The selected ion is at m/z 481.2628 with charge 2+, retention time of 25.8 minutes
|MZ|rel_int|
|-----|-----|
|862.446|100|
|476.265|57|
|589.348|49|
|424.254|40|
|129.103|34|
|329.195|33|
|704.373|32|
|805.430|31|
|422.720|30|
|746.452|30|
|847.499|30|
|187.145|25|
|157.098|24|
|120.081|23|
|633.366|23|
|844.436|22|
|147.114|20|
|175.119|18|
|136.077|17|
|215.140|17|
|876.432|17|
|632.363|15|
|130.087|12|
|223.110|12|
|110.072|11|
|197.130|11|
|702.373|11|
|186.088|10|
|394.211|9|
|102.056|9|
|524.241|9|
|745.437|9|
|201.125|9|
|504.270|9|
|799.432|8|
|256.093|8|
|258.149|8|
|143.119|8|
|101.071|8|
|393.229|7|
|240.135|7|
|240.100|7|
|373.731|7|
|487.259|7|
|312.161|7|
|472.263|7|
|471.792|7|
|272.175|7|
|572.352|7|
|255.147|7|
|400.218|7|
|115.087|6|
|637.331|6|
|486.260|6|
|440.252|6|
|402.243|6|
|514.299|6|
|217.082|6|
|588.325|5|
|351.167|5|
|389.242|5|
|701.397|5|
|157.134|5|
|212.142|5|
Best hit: VGTDLFGPR
Chance of being right: 0.99
Close rivals: none in contention
Modifications: none
Molecular formula: C43H68N12O13
Precursor error: +8.5 ppm
Share of listed intensity explained: 52%
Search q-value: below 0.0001
Protein match: Pyridoxal phosphate homeostasis protein (C3Y92_19875, A0A4P6HRQ2)
Observed mass: 960.511 Da
Ions assigned: y8 = 862.446, y4 = 476.265, y5 = 589.348, a2 = 129.103, y3 = 329.195, y6 = 704.373, y7 = 805.430, y8-H2O^2 = 422.720, b2 = 157.098, imm F = 120.081, y8-H2O = 844.436, y1 = 175.119, y7-H2O^2 = 394.211, b3 = 258.149, b3-H2O = 240.135, y3-NH3 = 312.161, parent-H2O^2 = 472.263, y2 = 272.175, y2-NH3 = 255.147, b5 = 486.260, internal TD = 217.082

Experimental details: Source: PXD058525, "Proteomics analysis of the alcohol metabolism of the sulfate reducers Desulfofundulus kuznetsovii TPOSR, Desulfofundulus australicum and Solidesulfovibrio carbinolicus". Sample conditions: material: cells; genotype: wild type; treatment: electron donor: methanol; dose: 20 mM; medium: sulfate basal medium with cobalt and vitamin B12; time: mid-exponential phase. The proteins underwent trypsin digestion. MS2 spectra: HCD, acquired on Orbitrap Exploris 480.